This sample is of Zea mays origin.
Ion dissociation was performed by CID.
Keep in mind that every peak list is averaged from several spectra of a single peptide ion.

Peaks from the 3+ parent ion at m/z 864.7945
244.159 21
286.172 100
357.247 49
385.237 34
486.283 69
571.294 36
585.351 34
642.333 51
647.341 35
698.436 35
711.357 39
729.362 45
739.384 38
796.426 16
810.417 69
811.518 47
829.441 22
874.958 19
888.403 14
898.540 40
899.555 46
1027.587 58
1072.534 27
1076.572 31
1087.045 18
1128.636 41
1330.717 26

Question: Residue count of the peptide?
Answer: 25 residues in total.

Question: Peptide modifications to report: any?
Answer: Yes, it bears oxidation on M13.

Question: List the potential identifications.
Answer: TALVDAASVSSLM(ox)TTTESIIVEIPK
Confidence in the match: 0.99

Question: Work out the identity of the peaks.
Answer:
- 244.159: y2
- 357.247: y3
- 486.283: y4
- 585.351: y5
- 698.436: y6
- 811.518: y7
- 898.540: y8
- 1027.587: y9
- 1128.636: y10
- 1330.717: y12
- 739.384: y13 2+
- 286.172: b3
- 385.237: b4
- 571.294: b6
- 642.333: b7
- 729.362: b8
- 711.357: b8-H2O
- 810.417: b9-H2O
- 899.555: y8 M+1

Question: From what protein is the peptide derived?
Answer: Chaperonin CPN60-1, mitochondrial (CPN60I, P29185), residues 536 to 560; number of other genes with the same peptide: 1.

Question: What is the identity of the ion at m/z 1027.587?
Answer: m/z 1027.587, ion y9, the last 9 residues (ESIIVEIPK), charge 1+.

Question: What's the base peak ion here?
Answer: Ion b3 is the peak at m/z 286.172: the first 3 residues (TAL), charge 1+.

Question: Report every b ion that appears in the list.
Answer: b3, b4, b6, b7 and b8.